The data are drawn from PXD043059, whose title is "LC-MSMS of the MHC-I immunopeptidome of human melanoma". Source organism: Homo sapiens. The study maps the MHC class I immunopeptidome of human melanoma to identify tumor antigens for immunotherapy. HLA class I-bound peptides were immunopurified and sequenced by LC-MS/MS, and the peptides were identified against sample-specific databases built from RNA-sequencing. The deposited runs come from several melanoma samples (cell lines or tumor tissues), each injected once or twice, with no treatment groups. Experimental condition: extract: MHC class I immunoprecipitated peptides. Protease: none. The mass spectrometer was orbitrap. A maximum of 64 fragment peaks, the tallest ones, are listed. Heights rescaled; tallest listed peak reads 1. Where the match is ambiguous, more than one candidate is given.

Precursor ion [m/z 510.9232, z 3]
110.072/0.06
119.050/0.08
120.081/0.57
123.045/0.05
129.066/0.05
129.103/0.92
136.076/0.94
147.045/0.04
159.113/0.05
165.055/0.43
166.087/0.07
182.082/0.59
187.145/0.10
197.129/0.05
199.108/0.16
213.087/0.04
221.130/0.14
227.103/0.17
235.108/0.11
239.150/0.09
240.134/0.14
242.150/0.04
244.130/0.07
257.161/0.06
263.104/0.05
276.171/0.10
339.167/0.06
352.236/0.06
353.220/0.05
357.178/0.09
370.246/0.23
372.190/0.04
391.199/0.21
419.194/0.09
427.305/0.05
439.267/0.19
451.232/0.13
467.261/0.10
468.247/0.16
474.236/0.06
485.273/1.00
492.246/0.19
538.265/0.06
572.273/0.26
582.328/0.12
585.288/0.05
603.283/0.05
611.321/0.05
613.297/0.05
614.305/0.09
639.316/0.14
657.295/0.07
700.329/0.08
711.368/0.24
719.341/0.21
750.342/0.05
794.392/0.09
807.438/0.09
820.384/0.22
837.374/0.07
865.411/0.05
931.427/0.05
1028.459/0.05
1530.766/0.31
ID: KQIDPETFKDFY
Match confidence: 99%
Modifications: none
Monoisotopic mass: 1529.7402 Da
Error: +4.9 ppm
Protein's organism: Homo sapiens
Observed mass: 1529.748 Da
What each peak is: b2-H2O++ (120.081), imm. Y (136.076), y1 (182.082), PE-CO internal (199.108), DP internal (213.087), PE internal (227.103), DF-CO internal (235.108), b2-H2O (239.150), b2-NH3 (240.134), QI internal (242.150), KD internal (244.130), b2 (257.161), DF internal (263.104), FK internal (276.171), b3-H2O (352.236), b3-NH3 (353.220), QID internal (357.178), b3 (370.246), FKD internal (391.199), b4-H2O (467.261), b4-NH3 (468.247), b4 (485.273), TFKD internal (492.246), FKDF internal (538.265), y4 (572.273), b5 (582.328), b6 (711.368), y5 (719.341), y6 (820.384), y7-H2O (931.427)